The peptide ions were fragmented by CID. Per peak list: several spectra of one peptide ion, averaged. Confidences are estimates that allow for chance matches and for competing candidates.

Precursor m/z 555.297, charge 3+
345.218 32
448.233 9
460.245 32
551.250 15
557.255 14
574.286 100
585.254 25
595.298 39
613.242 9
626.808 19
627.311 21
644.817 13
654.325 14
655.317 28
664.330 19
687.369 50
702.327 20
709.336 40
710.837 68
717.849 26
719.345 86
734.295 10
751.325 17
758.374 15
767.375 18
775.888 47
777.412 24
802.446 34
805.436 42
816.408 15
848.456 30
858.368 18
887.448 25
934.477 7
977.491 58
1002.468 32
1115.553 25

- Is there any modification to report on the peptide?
  No, none.

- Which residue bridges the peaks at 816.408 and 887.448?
  The residue matching the gap of 71.040 is alanine (A), residue mass 71.037.

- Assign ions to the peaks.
  345.22: y3+ +IGR, 460.25: y4+ +D, 574.29: y5+ +N, 687.37: y6+ +L, 816.41: y7+ +E, 887.45: y8+ +A, 1002.47: y9+ +D, 1115.55: y10+ +L, 626.81: y11++ +H, 655.32: y12++ +G, 719.35: y13++ +Q, 775.89: y14++ +I, 777.41: b7+, 848.46: b8+ +A, 977.49: b9+ +E, 557.26: y5-NH3+, 710.84: y13-NH3++, 767.38: y14-NH3++, 627.31: y11++ 13C

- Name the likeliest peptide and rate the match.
  IIQGHLDAELNDIGR
Posterior probability: 99%
Next best: none close

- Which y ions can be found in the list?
  y3, y4, y5, y6, y7, y8, y9, y10, y11, y12, y13 and y14.

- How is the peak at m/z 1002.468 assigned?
  The peak at m/z 1002.468 is assigned to y9+, which represents the last 9 residues (DAELNDIGR), charge 1+.

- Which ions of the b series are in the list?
  b7, b8 and b9.